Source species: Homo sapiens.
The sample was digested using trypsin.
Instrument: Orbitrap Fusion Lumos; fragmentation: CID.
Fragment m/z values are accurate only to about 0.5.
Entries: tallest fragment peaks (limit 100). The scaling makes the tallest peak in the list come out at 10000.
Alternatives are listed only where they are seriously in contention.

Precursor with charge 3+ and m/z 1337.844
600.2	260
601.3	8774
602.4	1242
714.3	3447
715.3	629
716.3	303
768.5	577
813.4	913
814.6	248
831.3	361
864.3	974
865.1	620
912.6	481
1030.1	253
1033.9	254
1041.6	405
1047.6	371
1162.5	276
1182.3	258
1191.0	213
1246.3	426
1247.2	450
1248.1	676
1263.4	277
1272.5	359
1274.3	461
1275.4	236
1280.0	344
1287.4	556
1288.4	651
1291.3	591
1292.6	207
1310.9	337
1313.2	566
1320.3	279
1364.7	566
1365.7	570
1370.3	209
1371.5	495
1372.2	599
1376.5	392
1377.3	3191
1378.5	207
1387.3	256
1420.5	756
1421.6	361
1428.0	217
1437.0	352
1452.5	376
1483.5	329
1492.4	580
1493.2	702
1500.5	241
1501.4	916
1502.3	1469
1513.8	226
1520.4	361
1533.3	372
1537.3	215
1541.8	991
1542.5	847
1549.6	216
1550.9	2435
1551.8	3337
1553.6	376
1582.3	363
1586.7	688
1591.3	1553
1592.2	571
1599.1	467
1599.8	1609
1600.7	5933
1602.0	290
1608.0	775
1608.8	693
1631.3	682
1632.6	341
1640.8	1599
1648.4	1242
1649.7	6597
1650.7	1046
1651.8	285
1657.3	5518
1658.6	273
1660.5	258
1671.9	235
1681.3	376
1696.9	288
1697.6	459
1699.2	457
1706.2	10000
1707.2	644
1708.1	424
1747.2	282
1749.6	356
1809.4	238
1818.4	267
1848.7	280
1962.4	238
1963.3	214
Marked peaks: y3 601.3 | y3 M+1 602.4 | y4 714.3 | y4 M+1 715.3 | y5 813.4 | y5 M+1 814.6 | b5 831.3 | y6 912.6 | y16-H3PO4 2+ 1033.9 | y7 1041.6 | b8 1162.5 | b10 1420.5 | b22-H3PO4 2+ 1437.0 | b23-H3PO4 2+ 1501.4 | y24-H3PO4 2+ 1542.5 | b23 2+ or b24-H3PO4 2+ 1550.9 | y24 2+ or b24-H2O 2+ 1591.3 | b24 2+ or y25-H3PO4 2+ 1599.8 | b25-H3PO4 2+ 1600.7 | b25-H2O 2+ 1640.8 | y25 2+ 1648.4 | b25 2+ 1649.7 | b26-H3PO4 2+ 1657.3 | y12-H2O 1658.6 | b26 2+ 1706.2 | b13-H3PO4 1749.6
Assignment: [TMT6plex]-EVEEDSEDEEMS[Phospho]EDEEDDS[Phospho]S[Phospho]GEEVVIPQK[TMT6plex]
Est. probability: 0.85
Elemental formula: C147[13C]8H244N33[15N]2O80P3S
Calculated monoisotopic mass: 4010.5243 Da
Matched intensity: 60%
Backbone bonds with an ion: 9 of 28
Protein match: Nucleolin (NCL, P19338)
Protein positions: 23-51
Species: Homo sapiens
Residues whose order the peaks leave open: E1-E4, S6-D8, M11-E22, P27-K29